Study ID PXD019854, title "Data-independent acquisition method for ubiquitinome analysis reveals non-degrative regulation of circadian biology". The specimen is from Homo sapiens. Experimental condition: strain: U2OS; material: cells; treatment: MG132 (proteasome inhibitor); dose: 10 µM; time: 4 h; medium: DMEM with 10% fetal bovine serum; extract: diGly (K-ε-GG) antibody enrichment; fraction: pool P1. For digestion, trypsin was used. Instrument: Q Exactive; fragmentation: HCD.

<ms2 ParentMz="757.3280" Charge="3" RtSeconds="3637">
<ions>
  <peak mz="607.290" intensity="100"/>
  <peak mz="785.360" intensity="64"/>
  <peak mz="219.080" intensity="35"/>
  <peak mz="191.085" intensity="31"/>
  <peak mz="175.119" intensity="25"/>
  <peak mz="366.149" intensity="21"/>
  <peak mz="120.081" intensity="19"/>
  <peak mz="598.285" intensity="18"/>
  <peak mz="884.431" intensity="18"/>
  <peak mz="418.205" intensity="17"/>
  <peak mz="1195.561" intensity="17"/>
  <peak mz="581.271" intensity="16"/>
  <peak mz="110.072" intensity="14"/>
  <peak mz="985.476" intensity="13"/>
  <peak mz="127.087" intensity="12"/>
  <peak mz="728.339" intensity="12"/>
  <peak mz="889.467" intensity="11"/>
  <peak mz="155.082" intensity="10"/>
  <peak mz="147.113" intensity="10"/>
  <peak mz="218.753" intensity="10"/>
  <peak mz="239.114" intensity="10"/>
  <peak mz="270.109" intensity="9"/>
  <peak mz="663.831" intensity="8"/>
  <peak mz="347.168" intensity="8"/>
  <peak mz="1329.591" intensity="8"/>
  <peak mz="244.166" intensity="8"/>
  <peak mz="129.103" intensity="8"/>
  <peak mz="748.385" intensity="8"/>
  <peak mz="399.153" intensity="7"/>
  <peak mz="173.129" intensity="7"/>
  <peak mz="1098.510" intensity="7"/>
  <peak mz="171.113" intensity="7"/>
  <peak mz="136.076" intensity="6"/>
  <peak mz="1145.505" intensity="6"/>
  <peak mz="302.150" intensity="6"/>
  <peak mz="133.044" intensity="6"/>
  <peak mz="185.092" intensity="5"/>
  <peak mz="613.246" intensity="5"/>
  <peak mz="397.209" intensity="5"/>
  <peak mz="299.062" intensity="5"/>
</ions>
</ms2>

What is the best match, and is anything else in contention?
M[Oxidation]AFAK[GG]M[Oxidation]DPSC[Carbamidomethyl]TVGFYAGDR, probability 99%

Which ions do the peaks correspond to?
y7 785.360, b2 219.080, a2 191.085, y1 175.119, b3 366.149, immonium F 120.081, y8 884.431, y4 418.205, y5 581.271, y9 985.476, y6 728.339, b2-CH4SO 155.082, y3 347.168, y12 1329.591, immonium Y 136.076, y10 1145.505, b3-CH4SO 302.150, immonium C(cam) 133.044, PS internal 185.092

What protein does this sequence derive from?
Cysteine protease ATG4D (ATG4D, Q86TL0), residues 384 to 402.

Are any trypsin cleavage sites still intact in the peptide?
No site was missed.

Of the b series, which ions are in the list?
b2 and b3.

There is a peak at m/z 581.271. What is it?
Ion: y5. m/z: 581.271. Corresponds to the last 5 residues (YAGDR), charge 1+.